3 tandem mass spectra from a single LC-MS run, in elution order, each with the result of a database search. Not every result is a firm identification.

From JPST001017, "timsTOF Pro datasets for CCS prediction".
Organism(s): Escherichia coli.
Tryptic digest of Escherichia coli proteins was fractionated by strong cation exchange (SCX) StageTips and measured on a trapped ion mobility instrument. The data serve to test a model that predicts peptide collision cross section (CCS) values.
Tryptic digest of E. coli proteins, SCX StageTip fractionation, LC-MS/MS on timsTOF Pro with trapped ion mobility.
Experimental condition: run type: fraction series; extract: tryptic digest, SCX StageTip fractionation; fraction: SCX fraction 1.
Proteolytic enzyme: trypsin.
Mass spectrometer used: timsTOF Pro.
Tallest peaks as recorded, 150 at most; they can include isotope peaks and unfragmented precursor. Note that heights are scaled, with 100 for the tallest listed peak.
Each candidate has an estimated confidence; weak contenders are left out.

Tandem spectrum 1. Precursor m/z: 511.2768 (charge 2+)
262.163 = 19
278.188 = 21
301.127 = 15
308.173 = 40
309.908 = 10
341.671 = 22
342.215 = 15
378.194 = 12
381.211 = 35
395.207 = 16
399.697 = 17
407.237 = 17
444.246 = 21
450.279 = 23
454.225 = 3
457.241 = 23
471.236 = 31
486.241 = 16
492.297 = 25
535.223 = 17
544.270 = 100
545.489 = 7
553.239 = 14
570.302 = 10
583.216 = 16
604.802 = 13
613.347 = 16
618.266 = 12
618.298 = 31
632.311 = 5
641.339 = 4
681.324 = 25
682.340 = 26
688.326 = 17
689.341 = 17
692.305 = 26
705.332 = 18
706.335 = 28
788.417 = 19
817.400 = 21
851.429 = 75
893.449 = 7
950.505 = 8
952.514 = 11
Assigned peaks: 381.21 -> y_3 +FSK, 544.27 -> y_4 +Y, 681.32 -> y_5 +H, 851.43 -> y_7 +GL, 950.51 -> y_8 +V, 641.34 -> b_6, 788.42 -> b_7 +F, 407.24 -> internal VGLH, 471.24 -> internal GLHY, 535.22 -> internal HYFS
Assignment: AVGLHYFSK
Assignment confidence: firm, 99%
Runners-up: none
Protein: Outer membrane porin F (ompF, P02931); Residues: 39-47; Neutral mass: 1020.539 Da; Order not fixed by the main ion series: G3-L4, S8-K9

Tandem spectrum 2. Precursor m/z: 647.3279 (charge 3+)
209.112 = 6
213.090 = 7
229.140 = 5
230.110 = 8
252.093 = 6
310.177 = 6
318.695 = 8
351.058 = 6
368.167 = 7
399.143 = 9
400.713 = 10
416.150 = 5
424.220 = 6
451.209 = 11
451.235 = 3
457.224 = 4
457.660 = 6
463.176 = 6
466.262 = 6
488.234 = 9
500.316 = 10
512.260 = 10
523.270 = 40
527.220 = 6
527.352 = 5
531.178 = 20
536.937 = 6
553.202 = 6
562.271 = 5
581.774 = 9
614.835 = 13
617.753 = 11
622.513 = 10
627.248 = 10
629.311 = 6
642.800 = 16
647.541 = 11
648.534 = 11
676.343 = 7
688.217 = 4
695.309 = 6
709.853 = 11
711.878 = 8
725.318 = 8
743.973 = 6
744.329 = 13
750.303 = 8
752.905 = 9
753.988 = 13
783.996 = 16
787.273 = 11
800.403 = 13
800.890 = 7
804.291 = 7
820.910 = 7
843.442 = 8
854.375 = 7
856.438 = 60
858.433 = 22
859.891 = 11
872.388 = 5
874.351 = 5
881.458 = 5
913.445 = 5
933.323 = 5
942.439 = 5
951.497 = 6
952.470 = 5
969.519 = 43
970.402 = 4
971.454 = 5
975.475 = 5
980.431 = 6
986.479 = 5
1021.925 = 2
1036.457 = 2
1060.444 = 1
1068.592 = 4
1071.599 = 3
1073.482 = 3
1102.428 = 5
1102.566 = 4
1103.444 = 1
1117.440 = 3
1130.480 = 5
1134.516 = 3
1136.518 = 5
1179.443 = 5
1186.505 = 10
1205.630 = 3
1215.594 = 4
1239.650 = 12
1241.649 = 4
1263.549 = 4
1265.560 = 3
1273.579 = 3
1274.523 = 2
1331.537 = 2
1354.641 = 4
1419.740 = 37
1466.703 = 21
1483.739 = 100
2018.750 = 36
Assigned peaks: 523.27 -> y_5, 856.44 -> y_8 +GYI, 969.52 -> y_9 +L, 1068.59 -> y_10 +V, 1239.65 -> y_12 +GN, 1483.74 -> y_14 +PM(ox), 457.22 -> b_4, 872.39 -> b_8, 971.45 -> b_9 +V, 1419.74 -> y_14-CH4SO, 1466.70 -> y_14-NH3, 854.38 -> b_8-H2O
Assignment: VEIDPM(ox)GNVLGYIGHGPR
Assignment confidence: good, 90%
Runners-up: none
Protein: Uncharacterized protein YgeY (ygeY, P65809); Residues: 57-74; Neutral mass: 1938.962 Da; Order not fixed by the main ion series: V1-D4, P5-M6, G7-N8, G11-I13, G14-R18

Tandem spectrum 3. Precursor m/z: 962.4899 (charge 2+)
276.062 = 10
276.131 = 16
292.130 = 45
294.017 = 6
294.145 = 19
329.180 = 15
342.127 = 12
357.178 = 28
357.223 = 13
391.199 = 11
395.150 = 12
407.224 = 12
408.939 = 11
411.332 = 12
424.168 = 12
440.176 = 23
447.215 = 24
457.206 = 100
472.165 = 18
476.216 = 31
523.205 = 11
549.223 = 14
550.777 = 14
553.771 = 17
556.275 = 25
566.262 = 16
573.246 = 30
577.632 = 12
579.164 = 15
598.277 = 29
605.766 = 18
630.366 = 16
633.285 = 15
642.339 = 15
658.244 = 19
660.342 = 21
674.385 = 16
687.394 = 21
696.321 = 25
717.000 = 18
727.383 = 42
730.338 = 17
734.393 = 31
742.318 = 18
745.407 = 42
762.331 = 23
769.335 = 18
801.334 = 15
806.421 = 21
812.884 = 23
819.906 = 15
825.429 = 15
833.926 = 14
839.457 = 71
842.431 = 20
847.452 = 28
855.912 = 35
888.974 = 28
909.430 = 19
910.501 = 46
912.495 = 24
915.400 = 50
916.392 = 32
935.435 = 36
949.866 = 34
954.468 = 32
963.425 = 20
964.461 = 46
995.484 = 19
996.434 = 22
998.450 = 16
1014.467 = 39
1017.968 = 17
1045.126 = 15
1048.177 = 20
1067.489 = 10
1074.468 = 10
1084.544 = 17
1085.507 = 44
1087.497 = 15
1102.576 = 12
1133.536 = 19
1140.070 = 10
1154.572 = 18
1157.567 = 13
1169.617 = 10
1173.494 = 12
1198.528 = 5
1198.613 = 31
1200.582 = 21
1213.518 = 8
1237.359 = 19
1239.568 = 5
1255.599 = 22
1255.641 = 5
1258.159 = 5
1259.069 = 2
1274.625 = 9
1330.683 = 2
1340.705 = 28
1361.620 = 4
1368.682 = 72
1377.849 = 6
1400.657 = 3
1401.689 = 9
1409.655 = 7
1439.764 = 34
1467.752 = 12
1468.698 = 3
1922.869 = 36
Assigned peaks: 294.15 -> y_2 +QF, 457.21 -> y_3 +Y, 556.28 -> y_4 +V, 839.46 -> y_7 +LGL, 910.50 -> y_8 +A, 357.18 -> b_4, 801.33 -> b_8, 440.18 -> y_3-NH3, 995.48 -> b_10-H2O, 1067.49 -> b_11-NH3, 329.18 -> a_4
Assignment: DAGINTDNIVALGLVYQF as its M+1 isotope
Assignment confidence: fair, 70%
Runners-up: none
Neutral mass: 1922.965 Da (M+1 peak)